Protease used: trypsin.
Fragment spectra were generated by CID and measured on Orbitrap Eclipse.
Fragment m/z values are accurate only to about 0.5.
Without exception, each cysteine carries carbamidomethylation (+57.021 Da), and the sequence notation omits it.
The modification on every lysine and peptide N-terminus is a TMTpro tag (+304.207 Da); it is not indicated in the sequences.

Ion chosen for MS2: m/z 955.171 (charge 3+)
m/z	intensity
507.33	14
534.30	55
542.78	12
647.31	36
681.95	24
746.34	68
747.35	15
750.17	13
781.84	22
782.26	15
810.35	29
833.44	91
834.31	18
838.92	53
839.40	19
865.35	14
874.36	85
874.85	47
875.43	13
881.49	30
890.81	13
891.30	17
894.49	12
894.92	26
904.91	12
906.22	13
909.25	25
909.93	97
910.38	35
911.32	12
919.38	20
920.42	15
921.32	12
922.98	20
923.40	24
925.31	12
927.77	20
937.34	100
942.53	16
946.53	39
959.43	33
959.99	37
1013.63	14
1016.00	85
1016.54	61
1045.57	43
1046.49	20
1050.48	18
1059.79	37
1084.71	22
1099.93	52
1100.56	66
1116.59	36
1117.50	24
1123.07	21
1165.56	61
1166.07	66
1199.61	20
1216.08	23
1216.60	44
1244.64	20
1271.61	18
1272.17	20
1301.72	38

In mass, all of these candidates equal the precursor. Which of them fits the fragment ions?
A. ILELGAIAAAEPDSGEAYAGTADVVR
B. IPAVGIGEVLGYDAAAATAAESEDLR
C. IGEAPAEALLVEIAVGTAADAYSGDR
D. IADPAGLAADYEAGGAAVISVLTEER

Answer: D

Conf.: 99%
Labelled peaks:
534.30	y4
647.31	y5
746.34	y6
833.44	y7
946.53	y8
1045.57	y9
1116.59	y10
1244.64	y12
1301.72	y13
942.53	b7
1013.63	b8
1084.71	b9
1199.61	b10
781.84	b13^2
810.35	b14^2
838.92	b15^2
874.36	b16^2
909.93	b17^2
959.99	b18^2
1016.00	b19^2
1059.79	b20^2
1166.07	b22^2
1216.60	b23^2
747.35	y6 13C
834.31	y7 13C
1117.50	y10 13C